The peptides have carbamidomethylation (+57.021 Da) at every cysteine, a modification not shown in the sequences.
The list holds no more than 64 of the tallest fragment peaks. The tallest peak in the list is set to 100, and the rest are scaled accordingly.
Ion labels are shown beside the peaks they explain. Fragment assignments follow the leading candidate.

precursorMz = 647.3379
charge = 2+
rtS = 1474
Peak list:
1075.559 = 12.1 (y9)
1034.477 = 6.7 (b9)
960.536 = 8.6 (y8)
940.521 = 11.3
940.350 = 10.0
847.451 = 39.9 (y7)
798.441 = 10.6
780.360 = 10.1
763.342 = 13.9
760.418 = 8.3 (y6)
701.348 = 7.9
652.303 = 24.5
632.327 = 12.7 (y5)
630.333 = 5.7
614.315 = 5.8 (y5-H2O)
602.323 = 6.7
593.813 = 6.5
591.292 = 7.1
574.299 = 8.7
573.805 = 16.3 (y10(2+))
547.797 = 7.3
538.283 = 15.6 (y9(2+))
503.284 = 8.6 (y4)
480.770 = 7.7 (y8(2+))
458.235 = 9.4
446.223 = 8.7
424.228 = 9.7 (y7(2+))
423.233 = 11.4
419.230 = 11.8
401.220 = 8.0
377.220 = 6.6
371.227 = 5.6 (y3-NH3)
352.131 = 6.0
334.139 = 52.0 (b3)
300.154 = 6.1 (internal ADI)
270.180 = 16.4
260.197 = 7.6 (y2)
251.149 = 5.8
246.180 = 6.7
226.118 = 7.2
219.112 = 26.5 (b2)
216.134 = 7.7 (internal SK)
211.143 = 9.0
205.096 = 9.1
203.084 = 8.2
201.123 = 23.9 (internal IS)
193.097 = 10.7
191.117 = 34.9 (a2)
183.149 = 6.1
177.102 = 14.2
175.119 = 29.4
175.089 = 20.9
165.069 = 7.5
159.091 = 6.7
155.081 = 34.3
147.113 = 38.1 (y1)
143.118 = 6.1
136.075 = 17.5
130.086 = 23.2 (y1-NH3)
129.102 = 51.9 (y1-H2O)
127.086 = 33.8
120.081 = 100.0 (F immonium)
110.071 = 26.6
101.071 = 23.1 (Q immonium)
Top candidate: FADISKEDQIK 99%
Elemental formula: C57H92N14O20
Precursor error: +0.0 ppm
Explained intensity: 54%
Observed mass: 1292.661 Da
Order not shown by the fragments: D8-Q9

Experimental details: Source organism: Homo sapiens. Sample conditions: run type: fraction series; strain: MHCC97H; material: cells; health: hepatocellular carcinoma; method: Q Exactive, data-dependent LC-MS/MS. Ions fragmented via HCD.